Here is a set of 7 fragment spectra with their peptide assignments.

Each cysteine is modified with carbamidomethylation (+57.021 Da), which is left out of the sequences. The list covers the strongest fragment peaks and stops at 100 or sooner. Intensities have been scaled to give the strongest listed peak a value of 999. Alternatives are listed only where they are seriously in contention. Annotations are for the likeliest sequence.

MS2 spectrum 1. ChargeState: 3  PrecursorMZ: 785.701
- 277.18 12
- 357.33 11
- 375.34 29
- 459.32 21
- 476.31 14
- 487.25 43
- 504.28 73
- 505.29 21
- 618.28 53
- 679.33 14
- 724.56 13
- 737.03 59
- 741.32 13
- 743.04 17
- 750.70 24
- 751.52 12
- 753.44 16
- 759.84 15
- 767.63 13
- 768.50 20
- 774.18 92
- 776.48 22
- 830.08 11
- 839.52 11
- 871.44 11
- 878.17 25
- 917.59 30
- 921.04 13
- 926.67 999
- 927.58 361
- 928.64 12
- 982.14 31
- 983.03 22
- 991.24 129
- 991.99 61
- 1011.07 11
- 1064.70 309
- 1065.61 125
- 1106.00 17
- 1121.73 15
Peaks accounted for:
878.17 → y15 2+
926.67 → y16 2+ +P
618.28 → y16 3+
991.24 → y17 2+ +E
1064.70 → y18 2+ +F
375.34 → b3 +LNF
504.28 → b4 +E
917.59 → y16-H2O 2+
982.14 → y17-H2O 2+
487.25 → b4-NH3
505.29 → b4 isotope
Sequences that fit:
1) LNFEPGGRPEGEDDYYLQQK | good

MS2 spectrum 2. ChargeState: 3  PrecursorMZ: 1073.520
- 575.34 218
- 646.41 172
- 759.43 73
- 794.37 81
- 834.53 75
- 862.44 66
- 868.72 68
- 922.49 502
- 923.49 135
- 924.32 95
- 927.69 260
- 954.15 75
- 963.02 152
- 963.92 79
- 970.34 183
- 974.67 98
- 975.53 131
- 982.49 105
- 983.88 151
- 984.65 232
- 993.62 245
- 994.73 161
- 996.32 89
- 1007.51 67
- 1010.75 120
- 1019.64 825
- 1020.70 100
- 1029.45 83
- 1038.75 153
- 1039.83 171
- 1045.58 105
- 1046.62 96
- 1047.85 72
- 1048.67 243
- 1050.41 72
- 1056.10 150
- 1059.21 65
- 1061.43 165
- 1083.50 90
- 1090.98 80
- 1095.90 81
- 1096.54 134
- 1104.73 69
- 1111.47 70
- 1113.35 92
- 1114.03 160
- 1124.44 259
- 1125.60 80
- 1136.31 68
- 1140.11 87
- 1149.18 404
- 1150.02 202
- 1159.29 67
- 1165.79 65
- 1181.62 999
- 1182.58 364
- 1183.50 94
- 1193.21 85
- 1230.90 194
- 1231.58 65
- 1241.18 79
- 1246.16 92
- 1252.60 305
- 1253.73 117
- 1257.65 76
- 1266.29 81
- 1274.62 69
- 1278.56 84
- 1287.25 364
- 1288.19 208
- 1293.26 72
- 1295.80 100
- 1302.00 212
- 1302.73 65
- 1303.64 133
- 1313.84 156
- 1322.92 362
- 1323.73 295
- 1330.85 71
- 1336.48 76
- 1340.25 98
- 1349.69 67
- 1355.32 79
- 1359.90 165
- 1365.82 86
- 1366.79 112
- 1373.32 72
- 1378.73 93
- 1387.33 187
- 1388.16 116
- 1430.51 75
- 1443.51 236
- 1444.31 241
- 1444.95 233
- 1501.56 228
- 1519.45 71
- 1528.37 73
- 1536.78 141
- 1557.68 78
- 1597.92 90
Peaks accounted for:
575.34 → y5
646.41 → y6 +A
759.43 → y7 +L
922.49 → y8 +Y
993.62 → y9 +A
1124.44 → y10 +M
1181.62 → y11 +G
1252.60 → y12 +A
1365.82 → y13 +I
868.72 → y17 2+
927.69 → b17 2+
1019.64 → b19 2+ +IA
1149.18 → b22 2+ +GMA
1230.90 → b23 2+ +Y
1287.25 → b24 2+ +L
1322.92 → b25 2+ +A
1387.33 → b26 2+ +E
1501.56 → b28 2+ +LD
1536.78 → b29 2+ +A
1104.73 → b21-H2O 2+
1140.11 → b22-H2O 2+
1313.84 → b25-H2O 2+
923.49 → y8 isotope
994.73 → y9 isotope
1125.60 → y10 isotope
1182.58 → y11 isotope
1253.73 → y12 isotope
Sequences that fit:
1) VLTEAGTKEDEYM[Oxidation]IGEAIAGMAYLAELDAK | firm

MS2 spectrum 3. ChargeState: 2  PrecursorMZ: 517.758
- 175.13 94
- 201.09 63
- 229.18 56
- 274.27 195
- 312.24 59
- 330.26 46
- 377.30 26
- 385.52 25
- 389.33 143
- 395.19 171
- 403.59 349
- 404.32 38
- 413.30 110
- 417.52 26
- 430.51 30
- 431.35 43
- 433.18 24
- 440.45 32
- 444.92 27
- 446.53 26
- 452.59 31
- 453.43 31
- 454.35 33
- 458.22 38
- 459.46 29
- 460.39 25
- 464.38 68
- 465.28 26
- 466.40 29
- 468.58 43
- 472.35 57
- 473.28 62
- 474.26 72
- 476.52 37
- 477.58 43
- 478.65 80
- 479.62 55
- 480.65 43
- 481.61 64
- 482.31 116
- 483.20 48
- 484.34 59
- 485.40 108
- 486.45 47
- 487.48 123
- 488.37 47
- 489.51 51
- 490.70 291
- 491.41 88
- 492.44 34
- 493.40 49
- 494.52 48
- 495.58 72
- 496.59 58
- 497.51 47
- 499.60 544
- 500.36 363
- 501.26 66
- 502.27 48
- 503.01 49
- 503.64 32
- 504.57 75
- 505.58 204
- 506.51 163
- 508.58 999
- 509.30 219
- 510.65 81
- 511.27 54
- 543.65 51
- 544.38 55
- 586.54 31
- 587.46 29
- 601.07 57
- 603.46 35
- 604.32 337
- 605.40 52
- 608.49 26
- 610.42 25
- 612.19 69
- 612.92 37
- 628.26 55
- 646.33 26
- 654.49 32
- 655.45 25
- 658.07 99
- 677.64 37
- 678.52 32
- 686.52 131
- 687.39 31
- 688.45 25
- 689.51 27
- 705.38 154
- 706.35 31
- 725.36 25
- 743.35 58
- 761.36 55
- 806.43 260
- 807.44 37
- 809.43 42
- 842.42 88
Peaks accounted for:
175.13 → y1 +R
274.27 → y2 +V
389.33 → y3 +D
604.32 → y5 +SQ
705.38 → y6 +T
806.43 → y7 +T
403.59 → y7 2+
229.18 → b2 +EV
330.26 → b3 +T
646.33 → b6 +TSQ
761.36 → b7 +D
312.24 → b3-H2O
413.30 → b4-H2O
743.35 → b7-H2O
842.42 → b8-H2O
508.58 → parent-H2O 2+
605.40 → y5 isotope
706.35 → y6 isotope
807.44 → y7 isotope
Sequences that fit:
1) EVTTSQDVR | firm

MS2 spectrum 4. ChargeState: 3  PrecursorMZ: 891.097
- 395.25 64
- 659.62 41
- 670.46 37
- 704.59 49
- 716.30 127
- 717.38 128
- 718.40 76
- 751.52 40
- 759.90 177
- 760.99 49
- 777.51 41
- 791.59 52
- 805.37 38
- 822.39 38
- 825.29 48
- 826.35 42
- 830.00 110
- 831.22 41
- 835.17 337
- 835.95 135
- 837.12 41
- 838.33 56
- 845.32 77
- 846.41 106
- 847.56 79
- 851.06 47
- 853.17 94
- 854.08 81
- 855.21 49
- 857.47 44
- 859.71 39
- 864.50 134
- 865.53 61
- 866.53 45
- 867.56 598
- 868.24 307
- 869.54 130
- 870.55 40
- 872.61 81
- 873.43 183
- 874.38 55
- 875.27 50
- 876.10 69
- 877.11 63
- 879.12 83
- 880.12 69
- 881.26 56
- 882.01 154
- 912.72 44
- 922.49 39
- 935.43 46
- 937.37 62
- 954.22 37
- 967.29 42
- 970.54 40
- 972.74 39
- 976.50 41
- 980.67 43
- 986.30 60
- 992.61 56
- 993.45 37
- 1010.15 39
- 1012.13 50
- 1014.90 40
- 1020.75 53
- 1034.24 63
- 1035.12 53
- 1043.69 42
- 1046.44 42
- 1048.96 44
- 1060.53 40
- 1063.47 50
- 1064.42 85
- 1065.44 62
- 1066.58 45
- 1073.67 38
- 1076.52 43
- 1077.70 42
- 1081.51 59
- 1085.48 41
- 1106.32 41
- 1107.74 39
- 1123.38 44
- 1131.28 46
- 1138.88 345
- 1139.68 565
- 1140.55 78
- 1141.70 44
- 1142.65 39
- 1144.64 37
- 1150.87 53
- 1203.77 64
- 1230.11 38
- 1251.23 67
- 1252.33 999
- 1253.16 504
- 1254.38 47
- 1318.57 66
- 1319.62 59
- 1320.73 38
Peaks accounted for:
822.39 → y6
937.37 → y7 +D
846.41 → y14 2+
882.01 → y15 2+ +A
1138.88 → y20 2+
759.90 → y20 3+
1252.33 → y22 2+ +PE
835.17 → y22 3+
867.56 → y23 3+ +P
395.25 → b4
868.24 → b17 2+
873.43 → y15-NH3 2+ or y15-H2O 2+
Sequences that fit:
1) APPEPLCSGASLEVVVKDNWESMR | good

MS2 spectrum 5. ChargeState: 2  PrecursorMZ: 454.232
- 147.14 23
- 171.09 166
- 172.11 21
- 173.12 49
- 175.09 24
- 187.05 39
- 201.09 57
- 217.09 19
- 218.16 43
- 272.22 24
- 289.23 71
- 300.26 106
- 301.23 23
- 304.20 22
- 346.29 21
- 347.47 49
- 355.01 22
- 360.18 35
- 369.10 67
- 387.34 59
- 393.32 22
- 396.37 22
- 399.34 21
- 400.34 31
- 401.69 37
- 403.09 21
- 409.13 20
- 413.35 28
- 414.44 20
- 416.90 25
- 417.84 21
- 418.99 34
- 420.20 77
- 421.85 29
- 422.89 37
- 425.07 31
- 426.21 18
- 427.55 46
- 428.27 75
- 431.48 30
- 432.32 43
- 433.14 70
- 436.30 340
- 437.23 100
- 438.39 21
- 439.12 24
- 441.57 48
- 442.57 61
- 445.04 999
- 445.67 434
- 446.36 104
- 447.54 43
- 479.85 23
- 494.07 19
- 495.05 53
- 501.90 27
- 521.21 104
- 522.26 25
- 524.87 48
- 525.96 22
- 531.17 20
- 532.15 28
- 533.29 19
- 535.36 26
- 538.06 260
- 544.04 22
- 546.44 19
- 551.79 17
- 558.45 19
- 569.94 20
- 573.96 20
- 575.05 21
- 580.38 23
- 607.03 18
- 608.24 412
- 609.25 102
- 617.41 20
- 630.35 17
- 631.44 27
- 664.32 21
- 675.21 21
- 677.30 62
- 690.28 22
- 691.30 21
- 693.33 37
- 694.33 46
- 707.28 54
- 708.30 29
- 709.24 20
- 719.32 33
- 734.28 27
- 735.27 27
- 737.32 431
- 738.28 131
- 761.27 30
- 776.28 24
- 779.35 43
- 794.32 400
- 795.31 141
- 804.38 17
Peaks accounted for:
147.14 → y1 +K
218.16 → y2 +A
289.23 → y3 +A
420.20 → y4 +M
521.21 → y5 +T
608.24 → y6 +S
737.32 → y7 +E
794.32 → y8 +G
171.09 → b2 +LG
300.26 → b3 +E
690.28 → b7
761.27 → b8 +A
201.09 → y2-NH3
719.32 → y7-H2O
445.04 → parent-H2O 2+
522.26 → y5 isotope
609.25 → y6 isotope
738.28 → y7 isotope
795.31 → y8 isotope
Sequences that fit:
1) LGESTMAAK | firm

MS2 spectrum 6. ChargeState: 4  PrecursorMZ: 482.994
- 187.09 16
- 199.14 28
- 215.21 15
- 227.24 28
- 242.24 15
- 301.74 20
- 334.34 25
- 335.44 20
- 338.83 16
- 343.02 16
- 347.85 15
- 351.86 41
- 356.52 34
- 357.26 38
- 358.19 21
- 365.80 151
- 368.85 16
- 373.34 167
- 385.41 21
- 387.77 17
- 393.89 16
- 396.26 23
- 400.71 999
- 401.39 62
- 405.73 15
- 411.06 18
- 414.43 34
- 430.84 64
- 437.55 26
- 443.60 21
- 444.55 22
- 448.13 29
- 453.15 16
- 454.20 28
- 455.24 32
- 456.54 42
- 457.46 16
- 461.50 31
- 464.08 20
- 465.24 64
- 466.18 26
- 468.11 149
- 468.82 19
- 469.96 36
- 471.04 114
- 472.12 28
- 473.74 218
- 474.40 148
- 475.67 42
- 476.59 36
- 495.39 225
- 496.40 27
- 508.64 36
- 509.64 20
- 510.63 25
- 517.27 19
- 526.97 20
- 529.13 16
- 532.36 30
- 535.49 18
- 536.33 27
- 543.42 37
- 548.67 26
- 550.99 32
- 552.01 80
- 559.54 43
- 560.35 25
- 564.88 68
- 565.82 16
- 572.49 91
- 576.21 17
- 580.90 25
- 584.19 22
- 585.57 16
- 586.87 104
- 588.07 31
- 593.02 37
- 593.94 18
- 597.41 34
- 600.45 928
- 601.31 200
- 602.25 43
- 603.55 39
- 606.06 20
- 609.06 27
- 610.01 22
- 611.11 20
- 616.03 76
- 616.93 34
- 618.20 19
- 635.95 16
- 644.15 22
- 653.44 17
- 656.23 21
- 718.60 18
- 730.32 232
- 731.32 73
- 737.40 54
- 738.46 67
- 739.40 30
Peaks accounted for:
373.34 → y6 2+
495.39 → y8 2+ +ED
600.45 → y10 2+ +PI
400.71 → y10 3+
357.26 → b3 +KID
730.32 → b6 +DEE
365.80 → b6 2+
471.04 → b8 2+ +PI
731.32 → b6 isotope
Sequences that fit:
1) KIDDEEPIEDIRDVSR | firm

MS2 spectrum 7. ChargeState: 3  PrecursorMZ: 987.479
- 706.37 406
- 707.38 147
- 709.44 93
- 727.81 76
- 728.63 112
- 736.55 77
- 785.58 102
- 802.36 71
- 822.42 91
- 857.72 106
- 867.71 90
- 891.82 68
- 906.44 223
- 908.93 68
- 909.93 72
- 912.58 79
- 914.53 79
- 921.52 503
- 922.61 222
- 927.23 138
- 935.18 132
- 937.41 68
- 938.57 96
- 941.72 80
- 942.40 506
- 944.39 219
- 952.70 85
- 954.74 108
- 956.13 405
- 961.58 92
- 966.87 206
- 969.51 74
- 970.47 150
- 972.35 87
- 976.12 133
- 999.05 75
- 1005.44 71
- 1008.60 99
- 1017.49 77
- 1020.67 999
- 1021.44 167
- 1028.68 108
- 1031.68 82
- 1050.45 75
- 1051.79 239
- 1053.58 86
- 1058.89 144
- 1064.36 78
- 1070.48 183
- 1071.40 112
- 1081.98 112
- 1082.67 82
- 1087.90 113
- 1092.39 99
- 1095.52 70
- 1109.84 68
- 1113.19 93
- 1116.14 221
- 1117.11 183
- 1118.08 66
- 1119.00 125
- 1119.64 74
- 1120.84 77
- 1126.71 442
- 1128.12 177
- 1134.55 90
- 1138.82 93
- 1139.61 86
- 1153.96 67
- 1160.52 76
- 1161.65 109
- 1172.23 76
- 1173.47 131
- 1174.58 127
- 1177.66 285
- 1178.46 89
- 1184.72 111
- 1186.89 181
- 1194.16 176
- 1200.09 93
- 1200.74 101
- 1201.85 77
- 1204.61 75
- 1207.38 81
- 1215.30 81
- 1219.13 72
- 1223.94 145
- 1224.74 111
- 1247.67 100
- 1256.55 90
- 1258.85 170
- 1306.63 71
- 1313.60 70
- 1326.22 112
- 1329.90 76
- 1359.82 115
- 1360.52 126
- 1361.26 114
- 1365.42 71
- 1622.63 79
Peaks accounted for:
706.37 → y6
906.44 → y8 +SL
956.13 → y16 2+
1020.67 → y17 2+ +E
1126.71 → y19 2+ +LV
1200.09 → y20 2+ +F
1256.55 → y21 2+ +L
709.44 → b6
822.42 → b7 +L
921.52 → b8 +V
1050.45 → b9 +E
1128.12 → b19 2+
802.36 → y7-NH3
1017.49 → y9-NH3
707.38 → y6 isotope
922.61 → b8 isotope
Sequences that fit:
1) GYEVLFLVEPVDEYCIQSLPEFEGK | good

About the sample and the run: The sample was prepared from Magallana gigas. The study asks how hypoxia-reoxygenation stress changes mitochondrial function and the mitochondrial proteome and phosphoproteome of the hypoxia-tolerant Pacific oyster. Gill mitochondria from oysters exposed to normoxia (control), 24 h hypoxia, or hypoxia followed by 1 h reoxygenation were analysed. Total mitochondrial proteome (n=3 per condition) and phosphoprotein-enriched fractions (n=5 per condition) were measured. The proteins were cleaved with trypsin. Expect fragment mass errors of up to 0.5 m/z.